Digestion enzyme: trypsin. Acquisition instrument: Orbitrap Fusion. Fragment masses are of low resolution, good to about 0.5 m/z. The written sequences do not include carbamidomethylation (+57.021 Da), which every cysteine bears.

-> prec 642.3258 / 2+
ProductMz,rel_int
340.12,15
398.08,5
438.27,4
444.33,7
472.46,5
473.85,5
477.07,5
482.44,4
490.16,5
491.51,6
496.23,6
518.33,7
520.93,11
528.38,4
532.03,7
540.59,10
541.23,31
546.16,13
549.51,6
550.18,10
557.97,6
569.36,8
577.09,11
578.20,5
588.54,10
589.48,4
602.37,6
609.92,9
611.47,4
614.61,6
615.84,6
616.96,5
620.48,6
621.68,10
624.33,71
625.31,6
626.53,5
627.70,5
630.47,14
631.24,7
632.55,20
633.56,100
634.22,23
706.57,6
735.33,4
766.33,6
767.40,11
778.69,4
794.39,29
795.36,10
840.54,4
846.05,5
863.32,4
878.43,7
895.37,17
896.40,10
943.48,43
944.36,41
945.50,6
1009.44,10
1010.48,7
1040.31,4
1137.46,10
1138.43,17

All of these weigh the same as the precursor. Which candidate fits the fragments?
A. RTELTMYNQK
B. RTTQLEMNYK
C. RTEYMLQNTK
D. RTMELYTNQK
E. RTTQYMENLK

D, which is RTMELYTNQK. The counts of b and y ions that match are 4 for A, 2 for B, 7 for C, 10 for D and 3 for E.

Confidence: confident, 98%
Identified fragments: b4 518.33, b9(2+) 569.36, b5 631.24, parent-H2O(2+) 633.56, parent-NH3(2+) 634.22, b6 794.39, b6 isotope 795.36, y7 or b7 895.37, b8 1009.44, b8 isotope 1010.48, b9 1137.46